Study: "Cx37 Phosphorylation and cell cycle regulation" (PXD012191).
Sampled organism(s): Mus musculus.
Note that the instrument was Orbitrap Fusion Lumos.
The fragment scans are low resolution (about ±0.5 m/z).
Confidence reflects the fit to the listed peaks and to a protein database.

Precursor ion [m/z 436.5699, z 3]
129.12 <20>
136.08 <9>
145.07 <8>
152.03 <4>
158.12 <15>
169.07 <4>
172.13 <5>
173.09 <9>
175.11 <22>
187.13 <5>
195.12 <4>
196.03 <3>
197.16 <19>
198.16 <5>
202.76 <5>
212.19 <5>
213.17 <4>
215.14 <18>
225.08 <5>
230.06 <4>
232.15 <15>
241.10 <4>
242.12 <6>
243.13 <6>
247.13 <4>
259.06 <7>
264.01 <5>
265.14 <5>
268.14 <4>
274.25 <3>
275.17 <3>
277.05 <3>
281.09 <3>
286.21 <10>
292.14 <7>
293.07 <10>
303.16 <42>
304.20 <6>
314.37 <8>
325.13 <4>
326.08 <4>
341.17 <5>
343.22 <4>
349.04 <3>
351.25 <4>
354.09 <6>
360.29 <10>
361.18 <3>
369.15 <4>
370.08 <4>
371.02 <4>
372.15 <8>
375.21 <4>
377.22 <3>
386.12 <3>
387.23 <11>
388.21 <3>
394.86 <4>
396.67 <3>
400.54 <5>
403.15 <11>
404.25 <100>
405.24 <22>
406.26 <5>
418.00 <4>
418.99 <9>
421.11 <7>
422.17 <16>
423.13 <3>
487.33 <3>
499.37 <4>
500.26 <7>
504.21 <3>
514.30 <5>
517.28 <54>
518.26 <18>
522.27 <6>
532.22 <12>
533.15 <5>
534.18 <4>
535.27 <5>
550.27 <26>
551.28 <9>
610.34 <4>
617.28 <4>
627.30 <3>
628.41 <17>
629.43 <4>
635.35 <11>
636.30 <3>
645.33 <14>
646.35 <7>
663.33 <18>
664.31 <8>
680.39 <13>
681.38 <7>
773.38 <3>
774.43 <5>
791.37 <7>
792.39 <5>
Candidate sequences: {"AHRIGQQNEVR": "90%", "NTSTLAK[+42.0106]DFIR": "5%"}
Different peptides fit this precursor.
Molecular formula: C53H90N22O17
Calculated monoisotopic mass: 1306.6854 Da
Precursor mass error: +1.9 ppm
Explained intensity: 24%
Order not fixed by the main ion series: A1-H2, R3-G5
Peak labels under the best match: 175.11 -> y1+; 274.25 -> y2+; 403.15 -> y3+; 517.28 -> y4+; 645.33 -> y5+; 550.27 -> y9++; 535.27 -> b5+; 663.33 -> b6+; 791.37 -> b7+; 158.12 -> y1-NH3+; 387.23 -> y6++ or b7-H2O++; 518.26 -> y4+ iso1; 664.31 -> b6+ iso1